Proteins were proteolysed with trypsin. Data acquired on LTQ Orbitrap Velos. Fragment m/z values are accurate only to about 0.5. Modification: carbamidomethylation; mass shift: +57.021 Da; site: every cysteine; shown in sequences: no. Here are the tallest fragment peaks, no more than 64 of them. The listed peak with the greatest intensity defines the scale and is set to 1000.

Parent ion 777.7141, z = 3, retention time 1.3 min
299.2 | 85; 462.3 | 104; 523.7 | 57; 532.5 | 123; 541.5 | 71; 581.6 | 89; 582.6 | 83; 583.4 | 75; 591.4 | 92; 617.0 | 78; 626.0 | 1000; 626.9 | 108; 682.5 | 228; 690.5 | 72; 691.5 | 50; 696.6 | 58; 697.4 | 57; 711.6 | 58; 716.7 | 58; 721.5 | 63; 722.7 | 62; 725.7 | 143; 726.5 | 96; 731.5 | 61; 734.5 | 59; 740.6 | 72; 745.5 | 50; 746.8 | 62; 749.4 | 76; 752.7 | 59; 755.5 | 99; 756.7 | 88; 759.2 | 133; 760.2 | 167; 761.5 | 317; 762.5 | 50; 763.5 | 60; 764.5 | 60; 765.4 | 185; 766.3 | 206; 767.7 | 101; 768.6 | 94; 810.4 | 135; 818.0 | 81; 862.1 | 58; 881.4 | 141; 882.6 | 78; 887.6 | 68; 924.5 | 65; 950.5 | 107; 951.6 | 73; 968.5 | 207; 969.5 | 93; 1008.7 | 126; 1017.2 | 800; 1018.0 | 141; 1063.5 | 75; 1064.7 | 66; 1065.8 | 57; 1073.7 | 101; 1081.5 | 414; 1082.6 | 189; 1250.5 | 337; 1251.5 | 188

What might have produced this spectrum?
GQLPGDEIASLPDNFSVESVEK (high)

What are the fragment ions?
b3+ 299.2
y4+ 462.3
b11-H2O++ 532.5
b11++ 541.5
y5+ 591.4
y11++ 626.0
y12++ 682.5
y6+ 690.5
b7+ 697.4
y13++ 725.7
y14++ 761.5
b8+ 810.4
y15++ 818.0
b17-H2O++ 862.1
b9+ 881.4
y8+ 924.5
b10-H2O+ 950.5
b10-H2O+ iso1 951.6
b10+ or y18++ 968.5
y19++ 1017.2
b11-H2O+ 1063.5
y20++ 1073.7
b11+ 1081.5
b11+ iso1 1082.6
y11+ 1250.5
y11+ iso1 1251.5

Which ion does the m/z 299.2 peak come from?
For m/z 299.2, the assignment is b3+: the first 3 residues (GQL), charge 1+.

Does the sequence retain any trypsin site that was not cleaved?
Zero missed sites.

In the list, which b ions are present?
b3, b7, b8, b9 and b11.